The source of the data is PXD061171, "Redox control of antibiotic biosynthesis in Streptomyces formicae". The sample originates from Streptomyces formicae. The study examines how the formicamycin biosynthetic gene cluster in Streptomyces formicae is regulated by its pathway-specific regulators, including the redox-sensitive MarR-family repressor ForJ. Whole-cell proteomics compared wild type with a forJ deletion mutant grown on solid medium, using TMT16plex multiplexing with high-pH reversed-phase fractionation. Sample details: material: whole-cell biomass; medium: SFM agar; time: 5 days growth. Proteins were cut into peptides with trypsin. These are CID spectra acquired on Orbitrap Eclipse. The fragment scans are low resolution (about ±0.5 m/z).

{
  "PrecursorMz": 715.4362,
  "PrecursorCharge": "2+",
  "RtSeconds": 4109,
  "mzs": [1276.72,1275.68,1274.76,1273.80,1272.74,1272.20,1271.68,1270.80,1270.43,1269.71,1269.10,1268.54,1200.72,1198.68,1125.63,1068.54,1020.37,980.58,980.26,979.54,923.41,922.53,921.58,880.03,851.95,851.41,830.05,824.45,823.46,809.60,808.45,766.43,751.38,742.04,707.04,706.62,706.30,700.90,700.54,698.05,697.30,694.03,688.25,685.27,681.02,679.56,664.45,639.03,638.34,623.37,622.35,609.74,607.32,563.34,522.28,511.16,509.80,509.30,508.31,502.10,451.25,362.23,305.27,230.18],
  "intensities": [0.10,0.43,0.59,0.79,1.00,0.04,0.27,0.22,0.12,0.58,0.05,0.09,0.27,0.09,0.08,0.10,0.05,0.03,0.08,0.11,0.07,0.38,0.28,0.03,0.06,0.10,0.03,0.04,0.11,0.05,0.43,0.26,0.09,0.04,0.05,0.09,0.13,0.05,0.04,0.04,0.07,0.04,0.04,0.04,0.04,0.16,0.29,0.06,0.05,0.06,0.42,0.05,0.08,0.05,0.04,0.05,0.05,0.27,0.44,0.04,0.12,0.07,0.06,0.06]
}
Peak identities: 451.25: y1 +K[TMTpro] | 508.31: y2 +G | 607.32: y3 +V | 664.45: y4 +G | 751.38: y5 +S | 808.45: y6 +G | 921.58: y7 +L | 1068.54: y8 +F | 362.23: b1 +[TMTpro]-G | 509.30: b2 +F | 622.35: b3 +L | 766.43: b5 +GS | 823.46: b6 +G | 922.53: b7 +V | 979.54: b8 +G | 706.30: precursor-18(2+) | 623.37: b3 M+1 | 809.60: y6 M+1 | 824.45: b6 M+1 | 923.41: b7 M+1
Proposed peptides: {"[TMTpro]-GFLGSGVGK[TMTpro]": "99%"}
PTMs: a TMTpro tag on the N-terminus and a TMTpro tag on K9 | Precursor mass error: -0.5 ppm | Share of listed intensity explained: 38% | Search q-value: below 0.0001 | Protein's organism: Streptomyces formicae